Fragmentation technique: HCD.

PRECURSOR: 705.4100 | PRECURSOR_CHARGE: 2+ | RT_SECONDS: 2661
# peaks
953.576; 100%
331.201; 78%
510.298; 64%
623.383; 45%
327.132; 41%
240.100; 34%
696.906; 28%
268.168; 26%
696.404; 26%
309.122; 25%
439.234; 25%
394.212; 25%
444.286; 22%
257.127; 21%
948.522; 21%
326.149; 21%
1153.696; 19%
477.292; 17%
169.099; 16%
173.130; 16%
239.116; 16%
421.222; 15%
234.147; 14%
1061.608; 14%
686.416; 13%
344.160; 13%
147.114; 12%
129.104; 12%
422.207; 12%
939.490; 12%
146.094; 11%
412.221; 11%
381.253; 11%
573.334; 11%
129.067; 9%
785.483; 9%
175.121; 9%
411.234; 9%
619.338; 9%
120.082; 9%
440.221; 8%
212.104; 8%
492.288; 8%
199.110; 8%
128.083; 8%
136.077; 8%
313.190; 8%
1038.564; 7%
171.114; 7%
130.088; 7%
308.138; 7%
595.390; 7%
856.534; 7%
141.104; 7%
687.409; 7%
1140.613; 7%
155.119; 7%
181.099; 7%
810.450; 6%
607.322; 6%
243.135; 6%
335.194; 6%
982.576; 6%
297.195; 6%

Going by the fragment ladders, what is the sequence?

At charge 2+, a precursor m/z of 705.4100 gives a neutral mass of 1408.805 Da.

y ladder from the C-terminus, baseline water + proton = 19.018:
y1 147.114: +128.096 = K
y2 234.147: +87.033 = S
y3 331.201: +97.054 = P
y4 444.286: +113.085 = L/I
y5 573.334: +129.048 = E
y6 686.416: +113.082 = L/I
y7 785.483: +99.067 = V
y9 953.576: +168.093 = possibly A + P (order not shown)
y11 1153.696: +200.120 = possibly L/I + S, or T + V (order not shown)
Taking the last y ion from MH+ leaves 256.12 = a mass that would fit Q + Q

b series, N-terminal residue first, counted from a proton (1.007):
b2 257.127: +256.120 = a mass that would fit Q + Q
b3 344.160: +87.033 = S

b 344.160 plus y 953.576 differs from the neutral mass plus two protons by 113.08 = L/I

So far the sequence reads (256.120 Da)SL(168.093 Da)VLELPSK, with masses in place of the unread parts. Any L could be I.

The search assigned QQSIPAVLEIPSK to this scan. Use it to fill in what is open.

256.120 = QQ (calculated 256.117)
168.093 = PA (calculated 168.090)
Calculated mass 1408.793 Da; observed 1408.805 Da.

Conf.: 99%
Ion assignments: 953.576 = y9 | 331.201 = y3 | 510.298 = int(PAVLE) | 623.383 = int(PAVLEI) | 327.132 = b3-NH3 | 240.100 = b2-NH3 | 696.906 = p-H2O++ M+1 | 268.168 = int(PAV) | 696.404 = p-H2O++ | 439.234 = b4-H2O | 444.286 = y4 | 257.127 = b2 | 948.522 = b9-H2O | 326.149 = b3-H2O | 1153.696 = y11 | 477.292 = y9++ | 169.099 = int(PA) | 239.116 = b2-H2O | 234.147 = y2 | 1061.608 = b10-H2O | 686.416 = y6 | 344.160 = b3 | 147.114 = y1 | 129.104 = y1-H2O | 381.253 = int(IPAV) | 573.334 = y5 | 785.483 = y7 | 440.221 = b4-NH3 | 313.190 = y3-H2O | 171.114 = int(AV) | 130.088 = y1-NH3 | 141.104 = int(PA-CO) | 607.322 = b6-H2O | 243.135 = int(LE) | 335.194 = y6-NH3++